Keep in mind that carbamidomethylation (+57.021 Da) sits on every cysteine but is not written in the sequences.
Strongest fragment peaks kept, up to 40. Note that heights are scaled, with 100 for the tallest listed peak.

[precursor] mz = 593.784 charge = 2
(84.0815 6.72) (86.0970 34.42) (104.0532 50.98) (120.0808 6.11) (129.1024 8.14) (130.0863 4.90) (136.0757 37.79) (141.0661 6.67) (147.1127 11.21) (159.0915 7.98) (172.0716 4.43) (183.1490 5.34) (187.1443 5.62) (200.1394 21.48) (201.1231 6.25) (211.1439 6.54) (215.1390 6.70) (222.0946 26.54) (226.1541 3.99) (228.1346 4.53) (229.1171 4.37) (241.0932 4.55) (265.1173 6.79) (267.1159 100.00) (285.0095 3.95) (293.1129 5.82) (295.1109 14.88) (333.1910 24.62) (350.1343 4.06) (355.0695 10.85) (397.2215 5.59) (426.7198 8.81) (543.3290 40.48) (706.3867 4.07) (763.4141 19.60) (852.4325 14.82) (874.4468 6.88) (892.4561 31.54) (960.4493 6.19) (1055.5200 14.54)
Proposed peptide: MYEGYPLWK, probability 99%
Mods: none; Explained intensity: 76%; Bonds covered: 7 of 8; Organism: Homo sapiens; Observed mass: 1185.553 Da
Labelled peaks: {"147.1127": "y1", "333.1910": "y2", "543.3290": "y4", "706.3867": "y5", "763.4141": "y6", "892.4561": "y7", "1055.5200": "y8", "295.1109": "b2", "129.1024": "y1-H2O", "130.0863": "y1-NH3", "874.4468": "y7-H2O", "267.1159": "a2", "183.1490": "int PL-CO", "211.1439": "int PL", "265.1173": "int YE-CO", "293.1129": "int YE", "350.1343": "int YEG", "397.2215": "int PLW", "84.0815": "Imm-K-NH3", "86.0970": "Imm-L/I", "104.0532": "Imm-M", "136.0757": "Imm-Y", "159.0915": "Imm-W"}

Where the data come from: Species of origin: Homo sapiens. Conditions of this sample: run type: fraction series; strain: Hep3B; material: cells; health: hepatocellular carcinoma; method: Q Exactive, data-dependent LC-MS/MS; fraction: fraction 9. Method used for fragmentation: HCD.